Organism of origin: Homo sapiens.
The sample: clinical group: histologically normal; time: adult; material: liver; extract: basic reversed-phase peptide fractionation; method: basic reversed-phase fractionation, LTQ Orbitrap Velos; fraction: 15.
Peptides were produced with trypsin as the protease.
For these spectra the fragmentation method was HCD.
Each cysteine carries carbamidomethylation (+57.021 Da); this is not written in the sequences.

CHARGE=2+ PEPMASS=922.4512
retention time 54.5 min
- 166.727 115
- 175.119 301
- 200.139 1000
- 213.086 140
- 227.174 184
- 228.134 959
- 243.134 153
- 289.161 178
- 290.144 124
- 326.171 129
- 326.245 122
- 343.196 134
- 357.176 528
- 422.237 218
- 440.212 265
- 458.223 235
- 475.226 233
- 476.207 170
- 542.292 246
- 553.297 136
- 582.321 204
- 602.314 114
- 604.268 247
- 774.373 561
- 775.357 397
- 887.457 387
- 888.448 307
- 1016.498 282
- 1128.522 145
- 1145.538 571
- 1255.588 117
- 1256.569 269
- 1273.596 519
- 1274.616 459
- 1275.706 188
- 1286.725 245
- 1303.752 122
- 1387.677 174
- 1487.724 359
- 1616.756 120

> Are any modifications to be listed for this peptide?
Modified: yes (deamidation on Q7).

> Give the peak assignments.
175.12 y1 +R | 289.16 y2 +N | 475.23 y4 +GE | 604.27 y5 +E | 774.37 y7 +GI | 887.46 y8 +L | 1016.50 y9 +E | 1145.54 y10 +Q[+0.9840] | 1273.60 y11 +Q | 1487.72 y13 +TL | 228.13 b2 +NL | 357.18 b3 +E | 458.22 b4 +T | 1128.52 y10-NH3 | 1255.59 y11-H2O | 1256.57 y11-NH3 | 440.21 b4-H2O | 553.30 b5-H2O | 200.14 a2 | 243.13 int. LE | 343.20 int. TLQ

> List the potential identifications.
NLETLQQ[+0.9840]ELGIEGENR
Conf.: almost certain

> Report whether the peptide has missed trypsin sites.
Zero.